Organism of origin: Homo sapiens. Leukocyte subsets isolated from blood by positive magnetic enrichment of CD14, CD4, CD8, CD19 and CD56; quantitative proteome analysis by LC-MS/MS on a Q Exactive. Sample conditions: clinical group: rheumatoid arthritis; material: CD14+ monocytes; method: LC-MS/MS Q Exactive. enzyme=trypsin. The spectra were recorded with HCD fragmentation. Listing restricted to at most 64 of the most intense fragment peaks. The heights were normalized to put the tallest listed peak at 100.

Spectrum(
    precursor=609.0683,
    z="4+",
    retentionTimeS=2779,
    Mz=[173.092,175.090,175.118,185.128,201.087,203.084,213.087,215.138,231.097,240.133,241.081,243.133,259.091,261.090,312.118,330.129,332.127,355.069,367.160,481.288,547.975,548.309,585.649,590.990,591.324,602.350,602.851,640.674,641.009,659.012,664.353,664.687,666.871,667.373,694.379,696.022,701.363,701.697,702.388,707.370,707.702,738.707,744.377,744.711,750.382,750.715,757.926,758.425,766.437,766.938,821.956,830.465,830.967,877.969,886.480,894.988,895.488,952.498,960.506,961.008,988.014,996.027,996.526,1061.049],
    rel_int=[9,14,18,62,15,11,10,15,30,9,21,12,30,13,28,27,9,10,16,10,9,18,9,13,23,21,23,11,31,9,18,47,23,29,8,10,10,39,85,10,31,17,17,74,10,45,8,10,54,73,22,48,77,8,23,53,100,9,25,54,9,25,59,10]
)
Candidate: ALEEAMEQKAELERLNKQFR
Match probability: 99%
Alternatives: none close
Modified residues: none
Precursor error: -1.7 ppm
Intensity explained: 61%
Bond coverage: 12 of 19
Organism: Homo sapiens
Order not shown by the fragments: A1-L2, L12-E13, R14-F19
Fragment matches: y1 = 175.118, b2 = 185.128, int. EEA-H2O = 312.118, int. EEA = 330.129, int. EAM = 332.127, y7(2+) = 481.288, y9(2+) = 602.350, y9(2+)+i = 602.851, y15(3+) = 640.674, y16(3+) = 664.353, y10(2+) = 666.871, y10(2+)+i = 667.373, y11(2+) = 702.388, y17(3+) = 707.370, y18(3+) = 750.382, y12-NH3(2+) = 757.926, y12-NH3(2+)+i = 758.425, y12(2+) = 766.437, y12(2+)+i = 766.938, y13-NH3(2+) = 821.956, y13(2+) = 830.465, y13(2+)+i = 830.967, y14-NH3(2+) = 886.480, y14(2+) = 894.988, y14(2+)+i = 895.488, y15(2+) = 960.506, y15(2+)+i = 961.008, y16(2+) = 996.027, y16(2+)+i = 996.526